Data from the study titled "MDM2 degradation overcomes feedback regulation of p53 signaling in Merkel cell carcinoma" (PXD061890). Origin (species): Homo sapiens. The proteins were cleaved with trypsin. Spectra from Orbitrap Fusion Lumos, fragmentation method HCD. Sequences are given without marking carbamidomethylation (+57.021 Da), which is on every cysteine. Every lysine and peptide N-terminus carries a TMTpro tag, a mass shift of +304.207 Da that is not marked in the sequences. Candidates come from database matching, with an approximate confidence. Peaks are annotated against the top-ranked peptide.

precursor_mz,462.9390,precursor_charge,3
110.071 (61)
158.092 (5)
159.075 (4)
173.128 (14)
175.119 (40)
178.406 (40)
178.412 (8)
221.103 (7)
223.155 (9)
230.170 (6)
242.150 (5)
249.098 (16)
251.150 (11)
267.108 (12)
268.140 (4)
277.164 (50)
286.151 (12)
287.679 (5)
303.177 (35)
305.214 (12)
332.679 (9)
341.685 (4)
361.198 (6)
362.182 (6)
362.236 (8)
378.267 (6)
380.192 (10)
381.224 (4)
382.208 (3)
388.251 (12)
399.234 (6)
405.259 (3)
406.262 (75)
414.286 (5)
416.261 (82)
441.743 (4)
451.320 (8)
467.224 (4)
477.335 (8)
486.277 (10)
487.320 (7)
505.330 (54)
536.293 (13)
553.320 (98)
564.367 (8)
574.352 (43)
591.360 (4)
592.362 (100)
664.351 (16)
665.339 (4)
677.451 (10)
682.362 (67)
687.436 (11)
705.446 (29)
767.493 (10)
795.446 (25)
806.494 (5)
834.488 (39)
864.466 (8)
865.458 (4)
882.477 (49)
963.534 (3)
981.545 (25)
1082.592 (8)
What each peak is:
175.119,y1 +R
303.177,y2 +Q
416.261,y3 +L
553.320,y4 +H
277.164,y4(2+)
682.362,y5 +E
341.685,y5(2+)
795.446,y6 +L
882.477,y7 +S
441.743,y7(2+)
981.545,y8 +V
406.262,b1 +T
505.330,b2 +V
592.362,b3 +S
705.446,b4 +L
834.488,b5 +E
486.277,b6(2+) +H
158.092,y1-17
286.151,y2-17
399.234,y3-17
536.293,y4-17
664.351,y5-18
665.339,y5-17
332.679,y5-18(2+)
864.466,y7-18
865.458,y7-17
963.534,y8-18
487.320,b2-18
574.352,b3-18
687.436,b4-18
378.267,a1
477.335,a2
564.367,a3
677.451,a4
806.494,a5
223.155,internal HL-28
242.150,internal LQ
249.098,internal EH-18
251.150,internal HL
267.108,internal EH
362.182,internal LEH-18
380.192,internal LEH
467.224,internal SLEH
110.071,Imm-H
305.214,intact tag
Best match: TVSLEHLQR
Match confidence: 0.99
Alternative assignments: nothing close
Mass error: +0.0 ppm
Matched intensity: 87%
Organism: Homo sapiens
Neutral mass: 1385.795 Da
Residues the ladder does not order: none